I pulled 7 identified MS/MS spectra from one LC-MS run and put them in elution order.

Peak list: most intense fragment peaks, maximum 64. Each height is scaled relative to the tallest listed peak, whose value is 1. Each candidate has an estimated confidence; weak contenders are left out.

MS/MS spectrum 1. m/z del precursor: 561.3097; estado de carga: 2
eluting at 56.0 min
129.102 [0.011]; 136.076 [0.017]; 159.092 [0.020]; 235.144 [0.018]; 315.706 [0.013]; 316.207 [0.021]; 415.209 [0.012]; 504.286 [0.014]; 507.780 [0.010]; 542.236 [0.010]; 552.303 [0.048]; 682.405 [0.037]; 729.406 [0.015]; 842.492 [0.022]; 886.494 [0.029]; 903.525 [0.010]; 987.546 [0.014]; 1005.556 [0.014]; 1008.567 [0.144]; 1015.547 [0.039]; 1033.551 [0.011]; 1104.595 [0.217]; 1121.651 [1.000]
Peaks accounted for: 542.24 [y(4)] | 903.53 [b(7)] | 886.49 [b(7)-NH3] | 1015.55 [b(8)-NH3] | 507.78 [b(8)-H2O++] | 552.30 [prec-H2O++] | 159.09 [Imm-W]
Proposed peptide: QPLLKHWEA [very likely, 90%]
Mods: none
Share of listed intensity explained: 10%
Protein: HLA class II histocompatibility antigen, DP alpha 1 chain (HLA-DPA1, P20036)
Precursor neutral mass: 1120.605 Da

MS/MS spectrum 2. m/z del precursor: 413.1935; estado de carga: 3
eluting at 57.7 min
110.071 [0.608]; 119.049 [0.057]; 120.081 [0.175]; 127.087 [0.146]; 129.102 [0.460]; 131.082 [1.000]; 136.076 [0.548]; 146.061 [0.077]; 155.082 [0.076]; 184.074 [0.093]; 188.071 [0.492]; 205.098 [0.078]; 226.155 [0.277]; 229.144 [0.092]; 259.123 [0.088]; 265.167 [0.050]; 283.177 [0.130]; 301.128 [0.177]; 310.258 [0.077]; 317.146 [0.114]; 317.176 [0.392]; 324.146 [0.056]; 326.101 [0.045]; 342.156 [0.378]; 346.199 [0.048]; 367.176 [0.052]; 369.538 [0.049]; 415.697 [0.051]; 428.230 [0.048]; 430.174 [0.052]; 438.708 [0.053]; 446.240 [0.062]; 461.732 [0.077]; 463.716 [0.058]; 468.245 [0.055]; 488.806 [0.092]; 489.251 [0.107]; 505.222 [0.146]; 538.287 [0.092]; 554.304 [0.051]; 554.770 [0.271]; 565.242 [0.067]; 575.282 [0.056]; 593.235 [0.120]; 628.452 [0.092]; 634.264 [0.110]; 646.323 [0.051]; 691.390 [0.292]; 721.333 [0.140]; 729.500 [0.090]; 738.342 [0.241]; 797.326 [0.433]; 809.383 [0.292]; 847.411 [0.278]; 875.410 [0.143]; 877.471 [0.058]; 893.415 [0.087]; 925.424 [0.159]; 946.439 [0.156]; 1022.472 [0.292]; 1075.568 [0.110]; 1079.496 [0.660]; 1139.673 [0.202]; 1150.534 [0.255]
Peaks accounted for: 205.10 [y(1)] | 342.16 [y(2)] | 505.22 [y(3)] | 634.26 [y(4)] | 797.33 [y(5)] | 925.42 [y(6)] | 1022.47 [y(7)] | 1079.50 [y(8)] | 1150.53 [y(9)] | 367.18 [b(7)++] | 324.15 [y(2)-H2O] | 131.08 [a(2)] | 127.09 [internal-GP-CO] | 155.08 [internal-GP] | 226.16 [internal-PK] | 283.18 [internal-GPK] | 301.13 [internal-YH] | 430.17 [internal-EYH] | 446.24 [internal-GPKY] | 593.24 [internal-YEYH] | 110.07 [Imm-H] | 136.08 [Imm-Y]
Proposed peptide: SAGPKYEYHW [near certain, 99%]
Mods: none
Share of listed intensity explained: 51%
Protein: MOB kinase activator 1B (MOB1B, Q7L9L4)
Precursor neutral mass: 1236.559 Da

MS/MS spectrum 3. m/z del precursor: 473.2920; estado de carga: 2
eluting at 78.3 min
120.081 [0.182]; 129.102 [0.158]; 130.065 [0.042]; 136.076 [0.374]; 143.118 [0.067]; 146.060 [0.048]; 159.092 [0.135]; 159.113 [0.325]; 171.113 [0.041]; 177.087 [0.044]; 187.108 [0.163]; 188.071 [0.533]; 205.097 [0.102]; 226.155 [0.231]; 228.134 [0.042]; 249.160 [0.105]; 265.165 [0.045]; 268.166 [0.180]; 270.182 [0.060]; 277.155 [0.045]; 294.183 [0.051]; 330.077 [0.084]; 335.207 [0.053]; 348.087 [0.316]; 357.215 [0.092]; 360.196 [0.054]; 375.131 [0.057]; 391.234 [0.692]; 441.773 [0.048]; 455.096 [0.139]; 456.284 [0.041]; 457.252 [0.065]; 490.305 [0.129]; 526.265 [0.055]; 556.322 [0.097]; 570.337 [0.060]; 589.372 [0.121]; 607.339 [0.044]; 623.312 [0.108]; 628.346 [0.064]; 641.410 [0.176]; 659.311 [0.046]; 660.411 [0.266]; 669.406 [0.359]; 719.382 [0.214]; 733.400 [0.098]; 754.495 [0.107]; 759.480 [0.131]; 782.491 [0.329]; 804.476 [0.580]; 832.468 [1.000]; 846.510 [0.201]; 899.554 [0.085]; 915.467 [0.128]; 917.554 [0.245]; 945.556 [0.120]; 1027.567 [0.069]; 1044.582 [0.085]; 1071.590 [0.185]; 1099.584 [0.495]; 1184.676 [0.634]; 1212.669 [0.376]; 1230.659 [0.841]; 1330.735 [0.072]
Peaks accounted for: 294.18 [y(2)] | 391.23 [y(3)] | 490.31 [y(4)] | 589.37 [y(5)] | 660.41 [y(6)] | 759.48 [y(7)] | 846.51 [y(8)] | 187.11 [b(2)] | 357.22 [b(4)] | 456.28 [b(5)] | 277.16 [y(2)-NH3] | 268.17 [b(3)-H2O] | 159.11 [a(2)] | 270.18 [internal-VAV] | 120.08 [Imm-F]
Proposed peptide: VSVAVVPKF [near certain, 99%]
Mods: none
Share of listed intensity explained: 22%
Protein: Inositol 1,4,5-triphosphate receptor associated 1 (IRAG1, Q9Y6F6)
Precursor neutral mass: 944.569 Da

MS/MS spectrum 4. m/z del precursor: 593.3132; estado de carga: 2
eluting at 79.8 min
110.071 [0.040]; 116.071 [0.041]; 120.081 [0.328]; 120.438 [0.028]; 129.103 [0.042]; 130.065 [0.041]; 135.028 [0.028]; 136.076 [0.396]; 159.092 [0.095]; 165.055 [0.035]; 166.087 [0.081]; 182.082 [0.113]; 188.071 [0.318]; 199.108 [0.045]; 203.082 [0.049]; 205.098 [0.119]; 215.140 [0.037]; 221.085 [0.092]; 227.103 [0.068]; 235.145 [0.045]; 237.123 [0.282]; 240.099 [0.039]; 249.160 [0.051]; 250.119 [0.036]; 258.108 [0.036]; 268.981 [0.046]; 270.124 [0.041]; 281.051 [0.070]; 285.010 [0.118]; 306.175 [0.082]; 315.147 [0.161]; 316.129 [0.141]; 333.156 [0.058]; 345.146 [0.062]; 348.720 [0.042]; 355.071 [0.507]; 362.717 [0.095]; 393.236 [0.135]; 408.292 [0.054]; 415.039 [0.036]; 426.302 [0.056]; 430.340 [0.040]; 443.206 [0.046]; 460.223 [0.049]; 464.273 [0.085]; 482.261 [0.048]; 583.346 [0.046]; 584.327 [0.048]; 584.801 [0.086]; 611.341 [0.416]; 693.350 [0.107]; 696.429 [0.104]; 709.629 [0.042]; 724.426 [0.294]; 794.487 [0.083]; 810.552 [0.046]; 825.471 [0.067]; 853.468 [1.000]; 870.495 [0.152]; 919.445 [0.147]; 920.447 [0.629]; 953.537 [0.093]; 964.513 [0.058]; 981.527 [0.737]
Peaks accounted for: 205.10 [y(1)] | 333.16 [y(2)] | 393.24 [b(3)] | 464.27 [b(4)] | 611.34 [b(5)] | 306.18 [b(5)++] | 724.43 [b(6)] | 362.72 [b(6)++] | 853.47 [b(7)] | 981.53 [b(8)] | 315.15 [y(2)-H2O] | 316.13 [y(2)-NH3] | 482.26 [b(8)-H2O++] | 583.35 [a(5)] | 696.43 [a(6)] | 825.47 [a(7)] | 953.54 [a(8)] | 584.80 [prec-NH3++] | 240.10 [internal-EQ-H2O] | 258.11 [internal-EQ] | 110.07 [Imm-H] | 120.08 [Imm-F] | 159.09 [Imm-W]
Proposed peptide: RVHAFLEQW [near certain, 99%]
Mods: none
Share of listed intensity explained: 50%
Precursor neutral mass: 1184.612 Da

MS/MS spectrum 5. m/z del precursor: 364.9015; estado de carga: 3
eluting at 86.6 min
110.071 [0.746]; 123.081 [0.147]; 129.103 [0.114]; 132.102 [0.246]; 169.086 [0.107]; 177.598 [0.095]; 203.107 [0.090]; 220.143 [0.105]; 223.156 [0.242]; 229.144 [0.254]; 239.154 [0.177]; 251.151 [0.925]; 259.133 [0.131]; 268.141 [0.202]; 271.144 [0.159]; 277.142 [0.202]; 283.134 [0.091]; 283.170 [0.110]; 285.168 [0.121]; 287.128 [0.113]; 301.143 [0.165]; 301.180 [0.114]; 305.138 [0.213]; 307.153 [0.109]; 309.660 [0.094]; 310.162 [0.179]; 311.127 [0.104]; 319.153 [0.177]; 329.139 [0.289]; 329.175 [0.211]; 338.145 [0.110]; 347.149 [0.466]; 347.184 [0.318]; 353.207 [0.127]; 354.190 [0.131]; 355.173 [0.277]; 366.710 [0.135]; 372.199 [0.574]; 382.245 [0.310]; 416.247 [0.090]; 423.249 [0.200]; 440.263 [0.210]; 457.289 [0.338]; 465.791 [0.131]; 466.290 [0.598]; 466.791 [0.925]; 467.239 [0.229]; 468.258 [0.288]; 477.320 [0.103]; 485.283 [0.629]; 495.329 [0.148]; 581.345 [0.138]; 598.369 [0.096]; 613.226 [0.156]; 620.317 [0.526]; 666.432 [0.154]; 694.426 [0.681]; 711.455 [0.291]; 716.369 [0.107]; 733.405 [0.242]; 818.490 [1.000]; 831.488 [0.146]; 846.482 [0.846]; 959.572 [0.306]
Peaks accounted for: 132.10 [y(1)] | 382.25 [y(3)] | 495.33 [y(4)] | 285.17 [b(2)] | 372.20 [b(3)] | 485.28 [b(4)] | 598.37 [b(5)] | 711.46 [b(6)] | 477.32 [y(4)-H2O] | 268.14 [b(2)-NH3] | 354.19 [b(3)-H2O] | 355.17 [b(3)-NH3] | 177.60 [b(3)-H2O++] | 468.26 [b(4)-NH3] | 581.35 [b(5)-NH3] | 694.43 [b(6)-NH3] | 831.49 [b(7)-NH3] | 416.25 [b(7)-NH3++] | 457.29 [a(4)] | 110.07 [Imm-H]
Proposed peptide: QRSIILHLI [near certain, 99%]
Mods: none
Share of listed intensity explained: 33%
Protein: Oxysterol-binding protein-related protein 10 (OSBPL10, Q9BXB5)
Precursor neutral mass: 1091.683 Da

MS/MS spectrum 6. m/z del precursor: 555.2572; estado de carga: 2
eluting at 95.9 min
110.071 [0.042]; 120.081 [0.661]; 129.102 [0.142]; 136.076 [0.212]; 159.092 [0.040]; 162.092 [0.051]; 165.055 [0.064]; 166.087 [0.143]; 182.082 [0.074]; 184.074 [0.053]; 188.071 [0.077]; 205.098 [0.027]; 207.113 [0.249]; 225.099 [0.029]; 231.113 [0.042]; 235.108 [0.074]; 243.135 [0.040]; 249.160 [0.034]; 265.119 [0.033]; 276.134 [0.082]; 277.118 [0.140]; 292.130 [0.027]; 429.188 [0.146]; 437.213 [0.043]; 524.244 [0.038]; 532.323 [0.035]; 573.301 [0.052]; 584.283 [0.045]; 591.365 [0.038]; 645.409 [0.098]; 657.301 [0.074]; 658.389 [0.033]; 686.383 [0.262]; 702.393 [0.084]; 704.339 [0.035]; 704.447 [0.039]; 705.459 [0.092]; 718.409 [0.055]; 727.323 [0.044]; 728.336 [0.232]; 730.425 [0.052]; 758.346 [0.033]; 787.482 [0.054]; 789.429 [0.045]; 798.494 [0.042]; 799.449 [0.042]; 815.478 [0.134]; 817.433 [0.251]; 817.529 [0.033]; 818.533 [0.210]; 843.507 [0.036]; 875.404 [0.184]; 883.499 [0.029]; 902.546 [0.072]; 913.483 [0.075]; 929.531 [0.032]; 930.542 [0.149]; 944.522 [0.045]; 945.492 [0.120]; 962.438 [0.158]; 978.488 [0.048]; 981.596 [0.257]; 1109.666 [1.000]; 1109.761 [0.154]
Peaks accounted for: 205.10 [y(1)] | 292.13 [y(2)] | 429.19 [y(3)] | 657.30 [y(5)] | 728.34 [y(6)] | 875.40 [y(7)] | 962.44 [y(8)] | 235.11 [b(2)] | 207.11 [a(2)] | 437.21 [internal-AEVH] | 110.07 [Imm-H] | 120.08 [Imm-F] | 159.09 [Imm-W]
Proposed peptide: FSFAEVHSW [near certain, 99%]
Mods: none
Share of listed intensity explained: 28%
Protein: BBSome complex member BBS7 (BBS7, Q8IWZ6)
Precursor neutral mass: 1108.500 Da

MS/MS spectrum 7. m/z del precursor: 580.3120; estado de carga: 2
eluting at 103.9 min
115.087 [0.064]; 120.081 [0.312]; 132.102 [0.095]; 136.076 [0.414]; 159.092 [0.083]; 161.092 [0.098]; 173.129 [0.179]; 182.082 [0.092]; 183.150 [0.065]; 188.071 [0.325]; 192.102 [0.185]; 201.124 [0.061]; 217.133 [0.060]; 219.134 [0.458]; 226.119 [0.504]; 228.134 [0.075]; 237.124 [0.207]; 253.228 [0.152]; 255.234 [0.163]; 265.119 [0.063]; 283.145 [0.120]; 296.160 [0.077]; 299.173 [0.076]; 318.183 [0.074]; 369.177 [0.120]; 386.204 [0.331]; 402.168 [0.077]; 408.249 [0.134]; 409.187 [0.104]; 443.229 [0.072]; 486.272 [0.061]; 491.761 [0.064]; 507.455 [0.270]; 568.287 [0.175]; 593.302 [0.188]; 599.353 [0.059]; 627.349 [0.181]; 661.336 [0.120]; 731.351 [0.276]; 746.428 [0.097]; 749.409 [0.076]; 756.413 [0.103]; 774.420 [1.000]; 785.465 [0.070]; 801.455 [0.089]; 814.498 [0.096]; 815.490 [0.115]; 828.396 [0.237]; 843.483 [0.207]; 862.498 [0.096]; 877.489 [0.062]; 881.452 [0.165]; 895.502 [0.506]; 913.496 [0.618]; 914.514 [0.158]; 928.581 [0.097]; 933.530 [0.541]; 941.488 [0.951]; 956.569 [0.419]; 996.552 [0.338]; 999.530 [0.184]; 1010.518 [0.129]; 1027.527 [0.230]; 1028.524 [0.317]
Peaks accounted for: 132.10 [y(1)] | 219.13 [y(2)] | 895.50 [y(7)] | 996.55 [y(8)] | 265.12 [b(2)] | 568.29 [b(4)] | 731.35 [b(5)] | 828.40 [b(6)] | 941.49 [b(7)] | 1028.52 [b(8)] | 201.12 [y(2)-H2O] | 877.49 [y(7)-H2O] | 1010.52 [b(8)-H2O] | 237.12 [a(2)] | 913.50 [a(7)] | 120.08 [Imm-F] | 136.08 [Imm-Y]
Proposed peptide: YTFRYPLSL [near certain, 99%]
Mods: none
Share of listed intensity explained: 40%
Protein: Stromelysin-3 (MMP11, P24347)
Precursor neutral mass: 1158.609 Da
Further peaks fit a co-eluting peptide: VQALRQFLW, charge 2, m/z 580.83; its peaks: 228.13 [b(2)] | 299.17 [b(3)] | 318.18 [y(2)] | 749.41 [y(5)] | 843.48 [b(7)] | 862.50 [y(6)] | 933.53 [y(7)] | 956.57 [b(8)]

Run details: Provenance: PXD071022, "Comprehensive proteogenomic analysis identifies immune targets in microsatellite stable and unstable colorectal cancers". The sample derives from Homo sapiens. Sample conditions: material: primary tumor tissue (colon); clinical group: colorectal adenocarcinoma; extract: HLA class I peptides (W6/32 immunoprecipitation). Enzyme: none (no digestion step). These spectra were measured on Orbitrap Ascend.